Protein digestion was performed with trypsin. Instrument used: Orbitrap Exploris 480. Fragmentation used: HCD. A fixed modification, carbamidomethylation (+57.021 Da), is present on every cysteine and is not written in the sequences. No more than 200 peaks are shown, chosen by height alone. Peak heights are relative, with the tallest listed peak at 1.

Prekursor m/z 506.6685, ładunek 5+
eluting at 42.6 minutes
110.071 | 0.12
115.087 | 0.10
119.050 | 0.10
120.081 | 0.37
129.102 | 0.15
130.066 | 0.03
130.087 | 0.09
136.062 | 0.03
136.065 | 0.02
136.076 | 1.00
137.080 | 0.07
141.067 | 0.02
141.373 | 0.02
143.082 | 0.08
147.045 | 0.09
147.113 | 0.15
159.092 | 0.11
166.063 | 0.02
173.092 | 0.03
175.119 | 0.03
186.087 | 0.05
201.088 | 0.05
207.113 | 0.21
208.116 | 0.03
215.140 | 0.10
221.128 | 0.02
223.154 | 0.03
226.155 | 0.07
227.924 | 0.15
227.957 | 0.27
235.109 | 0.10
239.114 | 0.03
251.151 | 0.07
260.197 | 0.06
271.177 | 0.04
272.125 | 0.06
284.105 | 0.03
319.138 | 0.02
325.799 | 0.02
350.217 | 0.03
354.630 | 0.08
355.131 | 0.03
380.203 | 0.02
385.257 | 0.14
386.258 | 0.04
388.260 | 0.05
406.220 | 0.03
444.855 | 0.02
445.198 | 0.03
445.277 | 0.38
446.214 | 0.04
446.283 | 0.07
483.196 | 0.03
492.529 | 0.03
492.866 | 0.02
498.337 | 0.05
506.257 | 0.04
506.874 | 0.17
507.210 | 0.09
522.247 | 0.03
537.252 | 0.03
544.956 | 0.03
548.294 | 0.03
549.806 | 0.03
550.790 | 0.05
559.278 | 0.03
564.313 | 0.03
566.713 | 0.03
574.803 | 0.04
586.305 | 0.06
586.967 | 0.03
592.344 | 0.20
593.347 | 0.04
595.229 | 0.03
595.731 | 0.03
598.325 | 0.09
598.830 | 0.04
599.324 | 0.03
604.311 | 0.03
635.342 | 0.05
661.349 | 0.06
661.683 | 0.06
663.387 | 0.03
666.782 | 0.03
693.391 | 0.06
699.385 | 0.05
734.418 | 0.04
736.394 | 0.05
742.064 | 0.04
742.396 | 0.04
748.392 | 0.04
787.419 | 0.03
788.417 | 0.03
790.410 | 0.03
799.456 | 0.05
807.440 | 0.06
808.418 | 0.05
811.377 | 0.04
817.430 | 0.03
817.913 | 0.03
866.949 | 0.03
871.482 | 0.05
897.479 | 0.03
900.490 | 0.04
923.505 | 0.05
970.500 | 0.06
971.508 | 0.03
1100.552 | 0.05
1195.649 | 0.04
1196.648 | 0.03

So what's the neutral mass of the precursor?
(m/z − 1.00728) × 5 = 2528.306 Da.

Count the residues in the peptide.
Length: 22 residues.

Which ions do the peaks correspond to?
| m/z | ion |
|---|---|
| 147.113 | y1 +K |
| 260.197 | y2 +L |
| 388.260 | y4 +GA |
| 445.277 | y5 +G |
| 592.344 | y6 +F |
| 693.391 | y7 +T |
| 807.440 | y8 +N |
| 970.500 | y9 +Y |
| 549.806 | y10^2 +K |
| 1195.649 | y11 +P |
| 598.325 | y11^2 |
| 748.392 | y13^2 +WN |
| 544.956 | y14^3 +H |
| 661.349 | y17^3 +HLV |
| 742.064 | y19^3 +EL |
| 235.109 | b2 +YA |
| 897.479 | b8 |
| 129.102 | y1-H2O |
| 130.087 | y1-NH3 |
| 790.410 | y8-NH3 |
| 808.418 | y14-NH3^2 |
| 207.113 | a2 |
| 115.087 | int AA-CO |
| 143.082 | int AA |
| 173.092 | int AE-CO |
| 186.087 | int GGA |
| 201.088 | int AE |
| 223.154 | int LH-CO |
| 226.155 | int PK |
| 251.151 | int LH |
| 272.125 | int AAE |
| 350.217 | int HLV |
| 604.311 | int PKYNT |
| 110.071 | imm. H |
| 120.081 | imm. F |
| 136.076 | imm. Y |
| 159.092 | imm. W |
| 137.080 | imm. Y iso1 |
| 208.116 | a2 iso1 |
| 446.283 | y5 iso1 |
| 593.347 | y6 iso1 |
| 598.830 | y11^2 iso1 |
| 661.683 | y17^3 iso1 |
| 742.396 | y19^3 iso1 |
| 971.508 | y9 iso1 |
| 1196.648 | y11 iso1 |

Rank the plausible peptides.
1) YAAELHLVHWNPKYNTFGGALK (0.99)

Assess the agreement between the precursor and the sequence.
The theoretical value, m/z 506.6666, yields a relative error of +3.8 ppm.

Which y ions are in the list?
y1, y2, y4, y5, y6, y7, y8, y9, y10, y11, y13, y14, y17 and y19.

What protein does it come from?
Carbonic anhydrase (CA3, A0A0P6IYI5, Heterocephalus glaber), residues 149 to 170; it is shared, with other genes numbering 1.